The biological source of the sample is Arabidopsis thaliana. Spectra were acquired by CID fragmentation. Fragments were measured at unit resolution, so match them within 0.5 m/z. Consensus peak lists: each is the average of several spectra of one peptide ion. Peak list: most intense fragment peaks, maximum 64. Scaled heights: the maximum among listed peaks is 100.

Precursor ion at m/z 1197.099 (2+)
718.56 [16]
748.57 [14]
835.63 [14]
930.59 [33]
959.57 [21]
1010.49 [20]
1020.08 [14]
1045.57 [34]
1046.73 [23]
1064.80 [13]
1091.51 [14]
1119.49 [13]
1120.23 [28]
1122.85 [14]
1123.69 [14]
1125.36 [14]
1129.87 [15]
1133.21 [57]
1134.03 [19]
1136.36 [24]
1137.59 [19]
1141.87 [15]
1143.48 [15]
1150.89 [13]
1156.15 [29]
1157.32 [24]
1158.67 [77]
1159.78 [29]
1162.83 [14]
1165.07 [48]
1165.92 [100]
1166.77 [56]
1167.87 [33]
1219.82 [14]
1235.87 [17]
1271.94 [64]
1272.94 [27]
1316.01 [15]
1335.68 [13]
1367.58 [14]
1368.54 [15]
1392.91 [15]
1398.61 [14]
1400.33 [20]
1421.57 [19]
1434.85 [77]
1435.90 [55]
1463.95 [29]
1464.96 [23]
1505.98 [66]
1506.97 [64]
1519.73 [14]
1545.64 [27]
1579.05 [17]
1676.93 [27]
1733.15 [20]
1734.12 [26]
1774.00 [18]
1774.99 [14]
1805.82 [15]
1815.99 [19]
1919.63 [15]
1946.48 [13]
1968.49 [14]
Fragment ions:
y_12: 1434.85
y_10: 1158.67
y_13: 1505.98
y_13 iso1: 1506.97
y_11: 1271.94
y_12 iso1: 1435.90
y_9: 1045.57
y_8: 930.59
y_10 iso1: 1159.78
b_15: 1463.95
y_11 iso1: 1272.94
y_16 iso1: 1734.12
y_9 iso1: 1046.73
b_15 iso1: 1464.96
b_11: 959.57
y_16: 1733.15
b_18-NH3: 1805.82
Potential peptides:
  NVAAGM(+15.99)TGGLAYLLDEDDTLLPK [likely]
  NVAAGM(+15.99)TGGLAYILDEDN(+0.98)TLLPK [unlikely]